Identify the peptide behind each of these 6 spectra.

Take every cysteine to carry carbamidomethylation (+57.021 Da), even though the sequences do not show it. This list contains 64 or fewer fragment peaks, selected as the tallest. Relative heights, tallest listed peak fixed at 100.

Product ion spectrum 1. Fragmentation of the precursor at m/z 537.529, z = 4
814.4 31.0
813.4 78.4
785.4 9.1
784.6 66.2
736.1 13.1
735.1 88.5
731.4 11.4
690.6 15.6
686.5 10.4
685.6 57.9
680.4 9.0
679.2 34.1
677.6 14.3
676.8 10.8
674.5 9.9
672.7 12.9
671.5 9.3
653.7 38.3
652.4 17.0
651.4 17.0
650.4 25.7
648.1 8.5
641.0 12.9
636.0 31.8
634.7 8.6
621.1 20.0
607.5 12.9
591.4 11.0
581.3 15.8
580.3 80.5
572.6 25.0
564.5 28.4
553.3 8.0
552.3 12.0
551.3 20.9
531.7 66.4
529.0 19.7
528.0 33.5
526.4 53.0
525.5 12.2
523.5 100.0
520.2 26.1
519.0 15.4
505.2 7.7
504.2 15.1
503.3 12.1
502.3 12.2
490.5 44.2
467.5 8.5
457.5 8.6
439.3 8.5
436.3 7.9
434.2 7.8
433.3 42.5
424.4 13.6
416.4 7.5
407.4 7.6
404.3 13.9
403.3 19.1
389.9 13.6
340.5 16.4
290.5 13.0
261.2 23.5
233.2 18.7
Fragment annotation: y7++ = 389.9; y4 = 433.3; y4 isotope = 434.2; y5 = 580.3; y5 isotope = 581.3; b11++ = 607.5; b12++ = 636.0; y18+++ = 653.7; y6 = 679.2; y6 isotope = 680.4; b13++ = 685.6; b14++ = 735.1; b15++ = 784.6
Match: GMALNLERDNVGVVVFGNDK
Confidence in the match: 90%
Modifications: none
Elemental formula: C92H151N27O30S
Intensity explained: 33%
Bond coverage: 7 of 19
Neutral mass: 2146.087 Da
Stretches of unproven order: G1-M2, A3-V11, G17-K20

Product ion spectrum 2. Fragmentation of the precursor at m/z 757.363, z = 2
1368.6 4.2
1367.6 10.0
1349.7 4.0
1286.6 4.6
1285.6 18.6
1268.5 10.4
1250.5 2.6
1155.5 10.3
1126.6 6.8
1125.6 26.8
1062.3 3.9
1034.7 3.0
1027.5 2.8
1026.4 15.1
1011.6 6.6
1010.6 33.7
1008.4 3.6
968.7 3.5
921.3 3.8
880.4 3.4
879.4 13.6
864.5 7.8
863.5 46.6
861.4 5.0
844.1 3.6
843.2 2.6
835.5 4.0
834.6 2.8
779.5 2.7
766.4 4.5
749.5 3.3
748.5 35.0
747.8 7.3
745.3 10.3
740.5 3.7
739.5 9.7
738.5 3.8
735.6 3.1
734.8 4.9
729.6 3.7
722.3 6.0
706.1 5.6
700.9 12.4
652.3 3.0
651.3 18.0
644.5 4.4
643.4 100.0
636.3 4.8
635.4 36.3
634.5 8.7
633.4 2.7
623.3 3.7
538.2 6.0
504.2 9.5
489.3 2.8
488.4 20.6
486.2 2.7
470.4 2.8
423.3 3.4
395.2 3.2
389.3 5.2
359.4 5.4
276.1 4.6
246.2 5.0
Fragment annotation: y2 = 246.2; y3 = 359.4; b3 = 389.3; y4-H2O = 470.4; b4-H2O = 486.2; y4 = 488.4; y4 isotope = 489.3; b4 = 504.2; a5 = 623.3; b5-H2O = 633.4; y10-H2O++ = 634.5; y5 = 635.4; y5 isotope = 636.3; y10++ = 643.4; b5 = 651.3; b5 isotope = 652.3; y11++ = 700.9; b6 = 766.4; b7-H2O = 861.4; y7 = 863.5; y7 isotope = 864.5; b7 = 879.4; b7 isotope = 880.4; b8-H2O = 1008.4; y8 = 1010.6; y8 isotope = 1011.6; b8 = 1026.4; b8 isotope = 1027.5; y9 = 1125.6; y9 isotope = 1126.6; b9 = 1155.5; b10-H2O = 1250.5; b10 = 1268.5; y10 = 1285.6; y10 isotope = 1286.6; b11-H2O = 1349.7; b11 = 1367.6; b11 isotope = 1368.6
Match: LDCDFDLFEIVK
Confidence in the match: 99%
Modifications: only the fixed ones
Elemental formula: C69H104N14O22S
Intensity explained: 77%
Bond coverage: 11 of 11
Neutral mass: 1512.711 Da
Stretches of unproven order: none

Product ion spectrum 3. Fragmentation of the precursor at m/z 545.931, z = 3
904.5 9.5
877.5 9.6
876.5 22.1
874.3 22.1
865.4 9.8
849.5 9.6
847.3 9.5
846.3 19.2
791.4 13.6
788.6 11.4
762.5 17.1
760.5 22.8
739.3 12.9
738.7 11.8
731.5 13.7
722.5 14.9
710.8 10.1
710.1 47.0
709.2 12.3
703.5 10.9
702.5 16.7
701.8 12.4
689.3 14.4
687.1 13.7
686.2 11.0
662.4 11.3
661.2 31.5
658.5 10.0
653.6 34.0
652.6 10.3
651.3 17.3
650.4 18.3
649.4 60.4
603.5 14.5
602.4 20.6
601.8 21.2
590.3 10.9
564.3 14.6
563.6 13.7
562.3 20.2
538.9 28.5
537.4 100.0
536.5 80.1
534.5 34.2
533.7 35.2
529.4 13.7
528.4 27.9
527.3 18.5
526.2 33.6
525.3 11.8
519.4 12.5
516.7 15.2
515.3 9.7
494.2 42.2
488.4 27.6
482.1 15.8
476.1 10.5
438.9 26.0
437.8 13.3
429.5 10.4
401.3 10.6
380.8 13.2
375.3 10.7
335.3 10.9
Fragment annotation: y3 = 335.3; b7++ = 380.8; b8++ = 437.8; y8++ = 438.9; y9++ = 488.4; b9++ = 494.2; y5 = 562.3; b11++ = 601.8; y6 = 649.4; y6 isotope = 650.4; b6 = 661.2; b6 isotope = 662.4; y13++ = 731.5; y7 = 762.5; b8 = 874.3; y8 = 876.5; y8 isotope = 877.5
Match: SSQDDQVNLSQVTSK
Confidence in the match: 99%
Modifications: none
Elemental formula: C65H110N20O29
Intensity explained: 29%
Bond coverage: 8 of 14
Taxon: Magallana gigas
Neutral mass: 1634.771 Da
Stretches of unproven order: Q3-Q6, T13-K15

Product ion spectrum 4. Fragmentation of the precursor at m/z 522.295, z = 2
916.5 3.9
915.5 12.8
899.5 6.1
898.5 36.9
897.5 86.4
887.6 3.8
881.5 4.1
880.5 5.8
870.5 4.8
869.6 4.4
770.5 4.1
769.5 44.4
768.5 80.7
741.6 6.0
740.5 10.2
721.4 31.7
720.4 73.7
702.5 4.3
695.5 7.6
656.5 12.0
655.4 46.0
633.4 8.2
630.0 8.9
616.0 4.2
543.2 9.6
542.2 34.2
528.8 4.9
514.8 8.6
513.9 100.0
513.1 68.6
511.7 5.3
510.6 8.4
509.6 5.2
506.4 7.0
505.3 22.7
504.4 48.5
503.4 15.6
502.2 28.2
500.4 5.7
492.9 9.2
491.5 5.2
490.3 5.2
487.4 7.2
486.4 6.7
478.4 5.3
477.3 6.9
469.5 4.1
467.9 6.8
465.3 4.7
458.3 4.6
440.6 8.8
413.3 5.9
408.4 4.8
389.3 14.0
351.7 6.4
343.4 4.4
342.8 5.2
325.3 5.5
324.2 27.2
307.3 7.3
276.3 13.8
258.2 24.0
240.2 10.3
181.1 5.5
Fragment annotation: y2-H2O = 258.2; y2 = 276.3; y3 = 389.3; b3 = 413.3; y4 = 502.2; precursor-H2O++ = 513.1; b4 = 542.2; b4 isotope = 543.2; b5 = 655.4; b5 isotope = 656.5; a6 = 740.5; b6 = 768.5; b6 isotope = 769.5; y7-NH3 = 870.5; b7-NH3 = 880.5; b7-NH3 isotope = 881.5; y7 = 887.6; b7 = 897.5; b7 isotope = 898.5
Match: RQQELLEK
Confidence in the match: 99%
Modifications: none
Elemental formula: C44H78N14O15
Intensity explained: 49%
Bond coverage: 6 of 7
Neutral mass: 1042.575 Da
Stretches of unproven order: none

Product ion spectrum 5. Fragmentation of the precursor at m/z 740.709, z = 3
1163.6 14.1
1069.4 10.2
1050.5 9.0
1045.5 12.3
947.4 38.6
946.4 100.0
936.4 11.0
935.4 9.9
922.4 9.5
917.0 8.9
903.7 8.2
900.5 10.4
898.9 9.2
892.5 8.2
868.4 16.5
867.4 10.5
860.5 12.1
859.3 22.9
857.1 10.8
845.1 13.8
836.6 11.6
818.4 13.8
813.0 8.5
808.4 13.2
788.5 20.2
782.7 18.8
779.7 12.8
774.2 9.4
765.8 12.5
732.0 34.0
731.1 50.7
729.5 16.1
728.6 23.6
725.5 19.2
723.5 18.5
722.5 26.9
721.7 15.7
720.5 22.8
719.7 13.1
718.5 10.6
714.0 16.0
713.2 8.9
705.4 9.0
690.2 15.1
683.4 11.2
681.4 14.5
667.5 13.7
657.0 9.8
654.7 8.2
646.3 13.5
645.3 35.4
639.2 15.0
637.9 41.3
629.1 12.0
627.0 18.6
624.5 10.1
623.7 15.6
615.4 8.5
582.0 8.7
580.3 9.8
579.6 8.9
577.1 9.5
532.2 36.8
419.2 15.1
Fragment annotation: y3 = 419.2; y4 = 532.2; b5 = 577.1; y10++ = 580.3; b11++ = 637.9; y5 = 645.3; y5 isotope = 646.3; b12++ = 681.4; b6 = 690.2; y13++ = 765.8; b14++ = 788.5; b7 = 818.4; b15++ = 845.1; y7 = 859.3; y7 isotope = 860.5; y8 = 946.4; y9 = 1045.5
Match: IGKDYLQENNVSDVLLEDR
Confidence in the match: 99%
Modifications: none
Elemental formula: C95H154N26O35
Intensity explained: 37%
Bond coverage: 10 of 18
Neutral mass: 2219.105 Da
Stretches of unproven order: I1-Y5, E8-N9, D13-V14, E17-R19

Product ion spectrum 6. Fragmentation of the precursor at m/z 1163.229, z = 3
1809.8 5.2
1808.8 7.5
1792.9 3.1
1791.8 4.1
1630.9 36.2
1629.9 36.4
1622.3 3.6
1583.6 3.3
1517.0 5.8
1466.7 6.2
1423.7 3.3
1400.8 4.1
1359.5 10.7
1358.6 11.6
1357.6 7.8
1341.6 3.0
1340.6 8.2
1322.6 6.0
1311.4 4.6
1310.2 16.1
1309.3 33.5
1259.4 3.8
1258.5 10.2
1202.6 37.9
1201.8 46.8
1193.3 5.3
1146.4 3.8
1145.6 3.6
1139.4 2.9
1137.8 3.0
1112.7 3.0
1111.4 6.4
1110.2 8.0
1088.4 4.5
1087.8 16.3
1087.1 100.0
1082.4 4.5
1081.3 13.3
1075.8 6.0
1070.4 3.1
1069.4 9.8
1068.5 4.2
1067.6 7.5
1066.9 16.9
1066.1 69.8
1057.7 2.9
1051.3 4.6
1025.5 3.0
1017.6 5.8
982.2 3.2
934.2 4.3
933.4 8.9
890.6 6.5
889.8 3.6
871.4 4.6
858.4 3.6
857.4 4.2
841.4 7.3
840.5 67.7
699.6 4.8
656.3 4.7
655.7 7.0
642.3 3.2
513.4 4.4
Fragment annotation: y9++ = 513.4; y16++ = 840.5; b8 = 871.4; y18++ = 933.4; y20++ = 1017.6; y9 = 1025.5; y21++ = 1066.1; b10-NH3 = 1069.4; b10-NH3 isotope = 1070.4; y32-NH3+++ or y32-H2O+++ = 1081.3; y32+++ = 1087.1; y24++ = 1201.8; y25++ = 1258.5; y26++ = 1309.3; b13-NH3 = 1340.6; b13-NH3 isotope = 1341.6; b13 = 1357.6; y27++ = 1358.6; y30++ = 1517.0; y32++ = 1629.9; b18 = 1808.8; b18 isotope = 1809.8
Match: TQPETSQVTNPSSPPASVPNTSPSATSQSPVHNR
Confidence in the match: 90%
Modifications: none
Elemental formula: C144H231N45O56
Intensity explained: 61%
Bond coverage: 11 of 33
Neutral mass: 3486.665 Da
Stretches of unproven order: T1-Q2, P3-E4, T5-Q7, P11-S13, P15-A16, S17-V18, P19-A25, T26-R34

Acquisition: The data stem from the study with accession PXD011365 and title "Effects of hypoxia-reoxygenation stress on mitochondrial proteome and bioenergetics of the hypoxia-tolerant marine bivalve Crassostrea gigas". Organism(s): Magallana gigas. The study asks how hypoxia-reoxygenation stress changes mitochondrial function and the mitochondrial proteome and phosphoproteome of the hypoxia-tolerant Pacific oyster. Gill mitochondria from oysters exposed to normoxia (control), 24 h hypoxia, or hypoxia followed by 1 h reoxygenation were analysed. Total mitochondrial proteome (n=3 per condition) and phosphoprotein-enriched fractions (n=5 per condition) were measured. Proteins were subjected to digestion with trypsin. Fragments were measured at unit resolution, so match them within 0.5 m/z.